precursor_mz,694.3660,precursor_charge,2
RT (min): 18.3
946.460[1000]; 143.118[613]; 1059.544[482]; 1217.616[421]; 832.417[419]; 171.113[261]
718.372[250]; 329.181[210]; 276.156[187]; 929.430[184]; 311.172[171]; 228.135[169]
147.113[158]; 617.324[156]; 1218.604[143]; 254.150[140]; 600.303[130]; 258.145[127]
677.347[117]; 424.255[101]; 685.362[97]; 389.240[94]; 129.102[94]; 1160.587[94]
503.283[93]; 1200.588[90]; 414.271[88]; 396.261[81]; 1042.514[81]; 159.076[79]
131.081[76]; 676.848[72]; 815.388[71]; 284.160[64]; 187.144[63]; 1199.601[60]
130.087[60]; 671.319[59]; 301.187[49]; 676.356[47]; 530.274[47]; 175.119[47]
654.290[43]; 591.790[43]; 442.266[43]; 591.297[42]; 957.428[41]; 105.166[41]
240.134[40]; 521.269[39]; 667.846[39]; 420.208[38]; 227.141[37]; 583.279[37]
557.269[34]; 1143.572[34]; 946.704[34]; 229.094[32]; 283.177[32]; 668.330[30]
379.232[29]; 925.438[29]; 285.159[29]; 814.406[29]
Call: GIGTLNNTNNIEK
Est. probability: 99%
Molecular formula: C57H98N18O22; Bonds covered: 11 of 12; Species: Cellulophaga lytica; Precursor neutral mass: 1386.717 Da; Residues the ladder does not order: G1-I2
What each peak is: [(946.46, "y8"), (143.12, "a2"), (1059.54, "y9"), (1217.62, "y11"), (832.42, "y7"), (171.11, "b2"), (718.37, "y6"), (329.18, "b4"), (276.16, "y2"), (929.43, "y8-17"), (311.17, "b4-18"), (228.14, "b3"), (147.11, "y1"), (617.32, "y5"), (600.30, "y5-17"), (258.15, "y2-18"), (424.26, "b5-18"), (685.36, "p-18(2+)"), (389.24, "y3"), (129.10, "y1-18"), (1160.59, "y10"), (503.28, "y4"), (1200.59, "y11-17"), (414.27, "a5"), (1042.51, "y9-17"), (159.08, "int GT"), (131.08, "int GT-28"), (815.39, "y7-17"), (1199.60, "y11-18"), (130.09, "y1-17"), (301.19, "a4"), (530.27, "y9(2+)"), (442.27, "b5"), (521.27, "y9-18(2+)"), (1143.57, "y10-17"), (229.09, "int NN"), (814.41, "y7-18")]

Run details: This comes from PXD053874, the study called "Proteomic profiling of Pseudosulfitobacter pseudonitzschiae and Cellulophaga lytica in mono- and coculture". The study's record names Cellulophaga lytica and Pseudosulfitobacter pseudonitzschiae. Sample details: material: cells from agar colonies; medium: RMAR agar (1.2% agar). The peptides come from proteins digested with trypsin. Spectra were acquired by HCD fragmentation; the instrument was Orbitrap Exploris 480.